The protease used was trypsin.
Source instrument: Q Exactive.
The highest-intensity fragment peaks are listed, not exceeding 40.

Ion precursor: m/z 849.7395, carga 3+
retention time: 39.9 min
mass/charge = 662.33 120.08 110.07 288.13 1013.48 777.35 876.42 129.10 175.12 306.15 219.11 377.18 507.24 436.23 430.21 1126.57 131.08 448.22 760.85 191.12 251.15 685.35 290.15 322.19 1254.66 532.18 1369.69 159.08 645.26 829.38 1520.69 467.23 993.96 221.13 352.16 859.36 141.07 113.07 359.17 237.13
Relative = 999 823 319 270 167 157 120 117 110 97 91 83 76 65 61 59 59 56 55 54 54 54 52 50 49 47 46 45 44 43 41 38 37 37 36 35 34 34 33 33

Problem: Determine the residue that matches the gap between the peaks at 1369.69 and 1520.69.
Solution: The gap is 151.00, which matches cysteine (C) with trioxidation, residue mass 150.99.

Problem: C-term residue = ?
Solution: Arginine, written R.

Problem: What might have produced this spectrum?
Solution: GTFAALSELHC[Trioxidation]DKLHVDPENFR, highly likely, 90%

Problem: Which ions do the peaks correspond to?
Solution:
- 175.12: y1
- 322.19: y2
- 436.23: y3
- 662.33: y5
- 777.35: y6
- 876.42: y7
- 1013.48: y8
- 507.24: y8++
- 1126.57: y9
- 1254.66: y10
- 1369.69: y11
- 685.35: y11++
- 1520.69: y12
- 760.85: y12++
- 829.38: y13++
- 993.96: y16++
- 159.08: b2
- 306.15: b3
- 377.18: b4
- 448.22: b5
- 141.07: b2-H2O
- 288.13: b3-H2O
- 359.17: b4-H2O
- 430.21: b5-H2O
- 131.08: a2
- 191.12: internal FA-CO
- 219.11: internal FA
- 237.13: internal HV
- 251.15: internal LH
- 290.15: internal FAA
- 352.16: internal HVD
- 467.23: internal SELH
- 532.18: internal HC[Trioxidation]DK
- 110.07: imm H
- 120.08: imm F

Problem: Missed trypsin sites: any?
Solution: Number missed: 1, directly after K13.

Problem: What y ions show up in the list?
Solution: y1, y2, y3, y5, y6, y7, y8, y9, y10, y11, y12, y13 and y16.